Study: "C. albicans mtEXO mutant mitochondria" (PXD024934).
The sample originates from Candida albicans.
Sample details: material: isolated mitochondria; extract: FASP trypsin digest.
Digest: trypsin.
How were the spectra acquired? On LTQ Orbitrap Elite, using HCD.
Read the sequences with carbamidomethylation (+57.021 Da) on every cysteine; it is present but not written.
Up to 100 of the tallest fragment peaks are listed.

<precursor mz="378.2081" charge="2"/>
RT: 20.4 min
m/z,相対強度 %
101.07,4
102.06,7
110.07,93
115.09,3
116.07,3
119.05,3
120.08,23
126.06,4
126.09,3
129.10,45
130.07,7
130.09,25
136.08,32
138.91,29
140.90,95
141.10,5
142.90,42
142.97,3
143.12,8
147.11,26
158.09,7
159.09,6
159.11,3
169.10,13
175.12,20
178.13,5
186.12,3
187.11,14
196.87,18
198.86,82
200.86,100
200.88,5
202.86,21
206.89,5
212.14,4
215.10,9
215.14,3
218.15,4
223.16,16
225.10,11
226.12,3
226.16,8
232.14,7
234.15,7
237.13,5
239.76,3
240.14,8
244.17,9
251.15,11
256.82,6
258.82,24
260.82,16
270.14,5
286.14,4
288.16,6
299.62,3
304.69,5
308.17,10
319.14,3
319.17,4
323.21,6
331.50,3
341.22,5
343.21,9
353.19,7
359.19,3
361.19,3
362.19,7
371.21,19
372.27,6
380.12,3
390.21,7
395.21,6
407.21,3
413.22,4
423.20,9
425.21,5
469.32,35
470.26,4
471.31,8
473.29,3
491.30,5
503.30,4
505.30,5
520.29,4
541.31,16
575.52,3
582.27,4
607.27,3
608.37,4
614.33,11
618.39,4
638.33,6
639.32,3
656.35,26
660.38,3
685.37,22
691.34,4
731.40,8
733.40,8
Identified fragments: y1 at 147.11 | y2 at 234.15 | y3 at 371.21 | y5 at 541.31 | y6 at 656.35 | b2 at 215.10 | b3 at 286.14 | y1-H2O at 129.10 | y1-NH3 at 130.09 | y3-H2O at 353.19 | y6-H2O at 638.33 | a2 at 187.11 | int AVH at 308.17 | int AVHS at 395.21 | int DAVH at 423.20 | imm H at 110.07
Best match: VDAVHSK (leaning)
Neutral mass: 754.402 Da